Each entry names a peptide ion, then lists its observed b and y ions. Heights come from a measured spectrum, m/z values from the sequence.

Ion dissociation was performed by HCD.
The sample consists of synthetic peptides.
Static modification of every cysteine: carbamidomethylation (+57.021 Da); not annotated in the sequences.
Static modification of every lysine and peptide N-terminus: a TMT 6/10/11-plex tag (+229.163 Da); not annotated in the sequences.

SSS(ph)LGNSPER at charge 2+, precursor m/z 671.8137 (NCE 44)
175.1190: 100.0 "y1"
304.1616: 3.0 "y2"
317.2022: 31.0 "b1"
401.2143: 29.0 "y3"
404.2343: 14.0 "b2"
488.2463: 12.0 "y4"
602.2892: 5.0 "y5"
659.3107: 13.0 "y6"
772.3948: 10.0 "y7"
855.3811: 3.0 "b6"

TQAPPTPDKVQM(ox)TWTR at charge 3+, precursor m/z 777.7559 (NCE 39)
175.1190: 28.0 "y1"
276.1666: 5.0 "y2"
331.2179: 28.0 "b1"
459.2765: 69.0 "b2"
462.2459: 15.0 "y3"
530.3136: 100.0 "b3"
563.2936: 8.0 "y4"
627.3663: 5.0 "b4"
647.8606: 8.0 "y8(2+)"
697.9058: 10.0 "b9(2+)"
747.4401: 7.0 "b10(2+)"
753.9005: 3.0 "y10(2+)"
811.4693: 7.0 "b11(2+)"
825.4668: 8.0 "b6"
901.4771: 5.0 "y13(2+)"
1037.5465: 8.0 "b8"
1079.0743: 1.0 "b15(2+)"

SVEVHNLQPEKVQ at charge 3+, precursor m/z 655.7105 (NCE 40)
147.0764: 3.0 "y1"
246.1448: 1.0 "y2"
317.2022: 7.0 "b1"
391.2239: 78.0 "b5(2+)"
415.2527: 4.0 "y5(2+)"
416.2707: 12.0 "b2"
448.2454: 90.0 "b6(2+)"
504.7874: 17.0 "b7(2+)"
545.3132: 85.0 "b3"
568.8167: 3.0 "b8(2+)"
603.4027: 13.0 "y3"
644.3817: 100.0 "b4"
732.4453: 6.0 "y4"
781.4406: 8.0 "b5"
829.4981: 48.0 "y5"
895.4835: 5.0 "b6"
957.5566: 2.0 "y6"
1070.6407: 2.0 "y7"
1184.6836: 1.0 "y8"

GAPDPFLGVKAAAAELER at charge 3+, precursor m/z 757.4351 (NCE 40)
120.0811: 4.0 "Imm-F"
175.1190: 28.0 "y1"
287.1917: 18.0 "b1"
304.1616: 2.0 "y2"
358.2288: 38.0 "b2"
417.2456: 13.0 "y3"
455.2816: 2.0 "b3"
546.2882: 2.0 "y4"
570.3085: 100.0 "b4"
594.3509: 6.0 "y9(2+)"
617.3253: 4.0 "y5"
643.8851: 5.0 "y10(2+)"
667.3613: 5.0 "b5"
672.3959: 11.0 "y11(2+)"
688.3624: 6.0 "y6"
720.9344: 6.0 "b10(2+)"
728.9379: 8.0 "y12(2+)"
756.4529: 5.0 "b11(2+)"
759.3995: 9.0 "y7"
791.9715: 5.0 "b12(2+)"
802.4721: 4.0 "y13(2+)"
814.4297: 15.0 "b6"
827.4901: 5.0 "b13(2+)"
830.4366: 15.0 "y8"
850.9985: 71.0 "y14(2+)"
863.0086: 4.0 "b14(2+)"
908.5120: 1.0 "y15(2+)"
927.5137: 17.0 "b7"
957.0383: 9.0 "y16(2+)"
984.5352: 6.0 "b8"
992.5569: 1.0 "y17(2+)"
1048.5933: 4.0 "b17(2+)"
1083.6036: 4.0 "b9"
1187.6946: 12.0 "y9"
1286.7629: 3.0 "y10"
1343.7844: 16.0 "y11"
1456.8685: 5.0 "y12"
1603.9369: 2.0 "y13"
1700.9896: 3.0 "y14"

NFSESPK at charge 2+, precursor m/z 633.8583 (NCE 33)
344.2131: 61.0 "b1"
376.2757: 64.0 "y1"
473.3285: 100.0 "y2"
491.2816: 49.0 "b2"
560.3605: 64.0 "y3"
578.3136: 21.0 "b3"
689.4031: 22.0 "y4"
707.3562: 64.0 "b4"
776.4351: 48.0 "y5"
794.3882: 48.0 "b5"
923.5035: 53.0 "y6"

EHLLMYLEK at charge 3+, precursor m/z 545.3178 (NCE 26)
248.6395: 4.0 "b2(2+)"
305.1815: 42.0 "b3(2+)"
309.7048: 5.0 "y3(2+)"
359.2128: 2.0 "b1"
361.7236: 100.0 "b4(2+)"
376.2757: 33.0 "y1"
391.2365: 7.0 "y4(2+)"
427.2438: 88.0 "b5(2+)"
456.7567: 5.0 "y5(2+)"
496.2717: 28.0 "b2"
505.3183: 100.0 "y2"
508.7755: 49.0 "b6(2+)"
513.2988: 1.0 "y6(2+)"
565.3175: 11.0 "b7(2+)"
609.3558: 34.0 "b3"
618.4024: 68.0 "y3"
629.8388: 7.0 "b8(2+)"
722.4398: 29.0 "b4"
781.4657: 51.0 "y4"
853.4803: 26.0 "b5"
912.5062: 29.0 "y5"
1016.5436: 8.0 "b6"
1025.5902: 3.0 "y6"

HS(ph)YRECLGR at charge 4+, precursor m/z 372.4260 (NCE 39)
175.1190: 95.0 "y1"
184.1182: 31.0 "b1(2+)"
232.1404: 100.0 "y2"
345.2245: 26.0 "y3"
367.2291: 15.0 "b1"
395.7031: 10.0 "y6(2+)"
477.2347: 26.0 "y7(2+)"
505.2551: 14.0 "y4"
634.2977: 13.0 "y5"